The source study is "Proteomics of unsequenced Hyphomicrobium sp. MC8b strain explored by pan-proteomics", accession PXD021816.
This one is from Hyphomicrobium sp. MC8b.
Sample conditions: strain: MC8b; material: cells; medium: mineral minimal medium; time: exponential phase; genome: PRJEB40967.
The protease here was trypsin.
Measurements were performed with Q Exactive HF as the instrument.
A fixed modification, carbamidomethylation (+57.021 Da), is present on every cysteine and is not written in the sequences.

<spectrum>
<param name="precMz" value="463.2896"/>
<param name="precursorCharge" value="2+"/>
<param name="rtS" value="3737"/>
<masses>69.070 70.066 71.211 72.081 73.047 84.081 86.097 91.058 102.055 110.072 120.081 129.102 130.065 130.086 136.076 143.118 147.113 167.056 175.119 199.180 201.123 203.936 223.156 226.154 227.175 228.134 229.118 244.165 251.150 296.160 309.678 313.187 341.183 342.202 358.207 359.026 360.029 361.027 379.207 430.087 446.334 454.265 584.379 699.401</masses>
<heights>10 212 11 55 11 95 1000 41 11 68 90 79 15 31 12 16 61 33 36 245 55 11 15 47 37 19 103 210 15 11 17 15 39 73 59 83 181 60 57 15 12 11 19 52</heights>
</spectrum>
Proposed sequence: LIDLLNPK
Est. probability: 50%
Alternatives: LIDILNPK (50%)
Assignments, taking the likeliest candidate: 86.097 L/I immonium, 199.180 a2, 70.066 P immonium, 244.165 y2, 229.118 ID internal, 84.081 K-NH3 immonium, 129.102 y1-H2O, 342.202 b3, 147.113 y1, 358.207 y3, 201.123 ID-CO internal, 699.401 y6, 226.154 y2-H2O, 341.183 y3-NH3, 227.175 b2, 130.086 y1-NH3, 228.134 LN internal, 584.379 y5, 454.265 y4-NH3